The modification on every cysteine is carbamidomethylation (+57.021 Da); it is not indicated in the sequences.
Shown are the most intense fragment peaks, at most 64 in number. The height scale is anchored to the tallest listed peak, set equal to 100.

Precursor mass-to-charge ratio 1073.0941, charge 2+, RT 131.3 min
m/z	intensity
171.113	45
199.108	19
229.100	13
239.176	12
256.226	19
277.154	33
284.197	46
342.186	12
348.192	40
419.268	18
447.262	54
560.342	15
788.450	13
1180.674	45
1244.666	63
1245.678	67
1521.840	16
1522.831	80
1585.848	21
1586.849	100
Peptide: VAIYLPMIPEAIASM(+15.99)LAVAR
Assignment confidence: 65%
Not ruled out: VALYLPMIPEAIASM(+15.99)LAVAR [20%]
Mass alone cannot separate the I and L versions.
Neutral mass: 2144.174 Da
Peak labels (top candidate):
171.113	45	b2
199.108	19	unknown
229.100	13	unknown
239.176	12	unknown
256.226	19	unknown
277.154	33	unknown
284.197	46	b3
342.186	12	LPM internal
348.192	40	AIY internal
419.268	18	a4
447.262	54	b4
560.342	15	b5
788.450	13	b7
1180.674	45	y12-CH4SO
1244.666	63	y12
1245.678	67	y12 iso1
1521.840	16	y15-CH4SO
1522.831	80	unknown
1585.848	21	y15
1586.849	100	unknown

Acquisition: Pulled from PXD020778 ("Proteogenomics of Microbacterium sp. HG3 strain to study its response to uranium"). The sample is from Microbacterium sp. Proteins were proteolysed with trypsin. Instrument for these spectra: Q Exactive HF.